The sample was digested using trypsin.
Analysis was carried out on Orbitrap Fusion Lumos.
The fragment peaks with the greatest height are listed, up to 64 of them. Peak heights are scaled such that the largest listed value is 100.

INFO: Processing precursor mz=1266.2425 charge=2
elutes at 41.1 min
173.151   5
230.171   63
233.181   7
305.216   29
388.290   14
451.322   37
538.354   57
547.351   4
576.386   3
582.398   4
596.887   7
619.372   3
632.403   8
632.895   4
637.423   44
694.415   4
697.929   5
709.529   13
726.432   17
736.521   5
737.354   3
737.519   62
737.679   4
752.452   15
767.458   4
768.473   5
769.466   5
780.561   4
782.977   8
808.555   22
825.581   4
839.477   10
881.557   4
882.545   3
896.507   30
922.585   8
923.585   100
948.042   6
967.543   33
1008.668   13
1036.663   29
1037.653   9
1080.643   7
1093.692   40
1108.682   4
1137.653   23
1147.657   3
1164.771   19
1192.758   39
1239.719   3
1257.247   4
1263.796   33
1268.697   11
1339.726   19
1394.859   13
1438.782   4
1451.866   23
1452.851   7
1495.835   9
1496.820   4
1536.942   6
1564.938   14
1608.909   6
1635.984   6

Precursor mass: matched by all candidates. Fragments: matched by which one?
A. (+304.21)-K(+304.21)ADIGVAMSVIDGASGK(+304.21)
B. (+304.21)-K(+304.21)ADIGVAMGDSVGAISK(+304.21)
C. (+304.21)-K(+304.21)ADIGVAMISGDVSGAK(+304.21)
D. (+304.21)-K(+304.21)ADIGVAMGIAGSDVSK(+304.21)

Option D: (+304.21)-K(+304.21)ADIGVAMGIAGSDVSK(+304.21). Ion types: b and y; matched: 16 for A, 20 for B, 16 for C and 29 for D.

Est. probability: 99%
Ion assignments: cleaved tag 305.216 | y1+ 451.322 | y2+ 538.354 | y3+ 637.423 | b8++ 697.929 | a1+ 709.529 | b9++ 726.432 | b1+ 737.519 | y4+ 752.452 | a2+ 780.561 | b10++ 782.977 | b2+ 808.555 | y5+ 839.477 | y6+ 896.507 | b3+ 923.585 | b14++ 948.042 | y7+ 967.543 | a4+ 1008.668 | b4+ 1036.663 | y8+ 1080.643 | b5+ 1093.692 | y9+ 1137.653 | a6+ 1164.771 | b6+ 1192.758 | prec-H2O++ 1257.247 | b7+ 1263.796 | y10+ 1268.697 | y11+ 1339.726 | b8+ 1394.859 | y12+ 1438.782 | b9+ 1451.866 | y13+ 1495.835 | a10+ 1536.942 | b10+ 1564.938 | y14+ 1608.909 | b11+ 1635.984